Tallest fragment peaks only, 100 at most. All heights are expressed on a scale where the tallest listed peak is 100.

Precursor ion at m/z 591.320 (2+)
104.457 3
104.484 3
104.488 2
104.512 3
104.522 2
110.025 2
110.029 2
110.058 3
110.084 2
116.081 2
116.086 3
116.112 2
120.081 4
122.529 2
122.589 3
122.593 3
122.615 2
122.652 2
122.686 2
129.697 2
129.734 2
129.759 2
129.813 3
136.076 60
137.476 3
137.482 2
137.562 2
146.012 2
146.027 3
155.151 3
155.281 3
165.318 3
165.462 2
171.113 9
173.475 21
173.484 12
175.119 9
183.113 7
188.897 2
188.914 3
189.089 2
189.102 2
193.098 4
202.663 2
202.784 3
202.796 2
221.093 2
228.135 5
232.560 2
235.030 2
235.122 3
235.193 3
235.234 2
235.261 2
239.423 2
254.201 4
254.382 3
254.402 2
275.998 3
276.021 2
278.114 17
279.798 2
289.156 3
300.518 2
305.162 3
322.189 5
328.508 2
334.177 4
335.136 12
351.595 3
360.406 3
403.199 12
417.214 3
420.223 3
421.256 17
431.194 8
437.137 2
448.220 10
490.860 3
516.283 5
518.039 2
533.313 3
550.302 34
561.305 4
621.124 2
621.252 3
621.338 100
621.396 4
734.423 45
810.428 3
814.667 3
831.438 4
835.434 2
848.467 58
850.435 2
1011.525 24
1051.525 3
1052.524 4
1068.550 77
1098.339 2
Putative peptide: IGYNLAEVFR
Confidence: very high, 99%
Theoretical neutral mass: 1180.6241 Da
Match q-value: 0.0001
Source protein: L-glutamate gamma-semialdehyde dehydrogenase (putA, Q725V6)
Neutral mass: 1180.625 Da
Stretches of unproven order: none
Fragment annotation: 621.34 [y5], 1068.55 [y9], 136.08 [Imm-Y], 848.47 [y7], 734.42 [y6], 550.30 [y4], 1011.53 [y8], 278.11 [int YN], 421.26 [y3], 335.14 [int GYN], 448.22 [b4], 175.12 [y1], 171.11 [b2], 431.19 [b4-NH3], 322.19 [y2], 228.14 [int NL], 831.44 [y7-NH3], 1052.52 [y9-NH3 M+1], 334.18 [b3], 193.10 [int GY-CO], 561.31 [b5], 120.08 [Imm-F], 305.16 [y2-NH3], 1051.53 [y9-NH3], 533.31 [a5], 420.22 [a4], 221.09 [int GY]

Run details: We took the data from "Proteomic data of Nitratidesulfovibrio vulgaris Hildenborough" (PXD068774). The sample originates from Nitratidesulfovibrio vulgaris str. Hildenborough. Enzymatic digestion was performed using trypsin. MS/MS on Orbitrap Fusion, fragmentation by HCD.